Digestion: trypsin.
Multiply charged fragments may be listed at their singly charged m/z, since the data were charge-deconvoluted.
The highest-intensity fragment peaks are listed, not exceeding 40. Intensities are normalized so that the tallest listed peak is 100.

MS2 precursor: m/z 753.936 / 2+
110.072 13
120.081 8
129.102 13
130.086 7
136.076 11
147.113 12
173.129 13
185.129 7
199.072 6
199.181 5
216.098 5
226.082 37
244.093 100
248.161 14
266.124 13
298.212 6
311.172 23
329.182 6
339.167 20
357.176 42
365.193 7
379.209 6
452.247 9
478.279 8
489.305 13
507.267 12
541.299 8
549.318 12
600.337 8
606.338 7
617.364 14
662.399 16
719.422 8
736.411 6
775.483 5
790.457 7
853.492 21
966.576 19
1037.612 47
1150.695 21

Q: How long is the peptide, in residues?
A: Peptide length = 13 residues.

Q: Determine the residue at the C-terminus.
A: Lysine [K].

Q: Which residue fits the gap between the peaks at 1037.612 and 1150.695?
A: The gap comes to 113.083. The residue that fits is leucine or isoleucine (L/I), residue mass 113.084.

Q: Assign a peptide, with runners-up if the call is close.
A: ENIIALVHQLQTK
How sure: confident

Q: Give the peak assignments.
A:
- 147.113: y1 +K
- 248.161: y2 +T
- 489.305: y4 +LQ
- 617.364: y5 +Q
- 853.492: y7 +VH
- 966.576: y8 +L
- 1037.612: y9 +A
- 1150.695: y10 +I
- 244.093: b2 +EN
- 357.176: b3 +I
- 541.299: b5 +IA
- 129.102: y1-H2O
- 130.086: y1-NH3
- 600.337: y5-NH3
- 226.082: b2-H2O
- 339.167: b3-H2O
- 452.247: b4-H2O
- 216.098: a2
- 329.182: a3
- 185.129: int. IA
- 266.124: int. HQ
- 298.212: int. IIA
- 365.193: int. VHQ
- 379.209: int. HQL
- 478.279: int. LVHQ
- 507.267: int. HQLQ
- 110.072: imm H

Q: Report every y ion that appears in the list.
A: y1, y2, y4, y5, y7, y8, y9 and y10.

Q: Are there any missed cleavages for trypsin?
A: Missed cleavages: none.

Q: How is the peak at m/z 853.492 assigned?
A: m/z 853.492 represents y7, namely the last 7 residues (VHQLQTK), charge 1+.

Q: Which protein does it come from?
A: SFRICE_023336 (SFRICE_023336, A0A2H1WRD4, Spodoptera frugiperda), residues 276 to 288 (not unique: other genes encoding it, 1).